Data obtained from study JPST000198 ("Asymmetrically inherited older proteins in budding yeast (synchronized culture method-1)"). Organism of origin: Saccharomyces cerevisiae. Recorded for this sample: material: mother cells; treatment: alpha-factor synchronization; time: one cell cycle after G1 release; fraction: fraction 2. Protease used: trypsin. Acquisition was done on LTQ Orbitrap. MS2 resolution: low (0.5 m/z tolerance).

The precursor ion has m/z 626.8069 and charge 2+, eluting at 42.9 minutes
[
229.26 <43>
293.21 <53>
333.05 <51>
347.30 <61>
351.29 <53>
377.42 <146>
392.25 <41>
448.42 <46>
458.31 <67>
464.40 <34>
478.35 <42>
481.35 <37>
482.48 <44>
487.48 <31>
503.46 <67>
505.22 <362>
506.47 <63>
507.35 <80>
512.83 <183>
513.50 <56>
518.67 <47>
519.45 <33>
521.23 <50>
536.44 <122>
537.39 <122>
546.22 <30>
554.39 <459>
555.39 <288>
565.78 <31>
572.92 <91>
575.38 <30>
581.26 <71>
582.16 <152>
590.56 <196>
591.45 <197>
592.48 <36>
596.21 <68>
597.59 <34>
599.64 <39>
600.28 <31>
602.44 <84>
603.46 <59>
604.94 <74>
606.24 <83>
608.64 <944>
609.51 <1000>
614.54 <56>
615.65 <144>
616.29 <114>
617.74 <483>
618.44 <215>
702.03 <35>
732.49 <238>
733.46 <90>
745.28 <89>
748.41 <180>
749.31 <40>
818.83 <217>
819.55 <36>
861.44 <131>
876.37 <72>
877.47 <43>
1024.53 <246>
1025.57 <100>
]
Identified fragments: 377.42 (y3 +TEK), 448.42 (y4 +A), 505.22 (y5 +G), 732.49 (y7 +VQ), 861.44 (y8 +E), 1024.53 (y9 +Y), 512.83 (y9++), 229.26 (b2 +ID), 392.25 (b3 +Y), 521.23 (b4 +E), 748.41 (b6 +VQ), 876.37 (b8 +GA), 616.29 (y6-NH3), 617.74 (prec-H2O++), 733.46 (y7 isotope), 749.31 (b6 isotope), 877.47 (b8 isotope), 1025.57 (y9 isotope)
Assignment: IDYEVQGATEK, 0.99
PTMs: none; Elemental formula: C54H85N13O21; Calculated mass: 1251.5983 Da; Mass error: +0.8 ppm; Backbone bonds with an ion: 6 of 10; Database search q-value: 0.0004; Stretches of unproven order: I1-D2, V5-Q6, T9-K11